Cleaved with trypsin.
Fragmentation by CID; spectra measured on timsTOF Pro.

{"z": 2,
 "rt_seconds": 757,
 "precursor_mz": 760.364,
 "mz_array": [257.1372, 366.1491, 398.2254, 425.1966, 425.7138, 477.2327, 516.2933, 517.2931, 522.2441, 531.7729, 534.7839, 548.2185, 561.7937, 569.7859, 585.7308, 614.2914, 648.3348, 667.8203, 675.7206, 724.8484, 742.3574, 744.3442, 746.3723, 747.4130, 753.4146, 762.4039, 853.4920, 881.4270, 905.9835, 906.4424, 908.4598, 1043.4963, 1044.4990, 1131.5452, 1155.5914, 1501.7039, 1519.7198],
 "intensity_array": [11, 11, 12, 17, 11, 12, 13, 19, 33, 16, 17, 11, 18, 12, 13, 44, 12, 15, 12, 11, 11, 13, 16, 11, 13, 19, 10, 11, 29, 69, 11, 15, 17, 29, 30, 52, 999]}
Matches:
1. [Formyl]-TAYLHFNENVQR (confidence 35%)
Peak labels: [(477.2327, "b4"), (516.2933, "y4"), (522.2441, "y8++"), (569.7859, "y9-H2O++"), (614.2914, "b5"), (906.4424, "y7"), (1043.4963, "y8"), (1044.4990, "y8 M+1"), (1519.7198, "p")]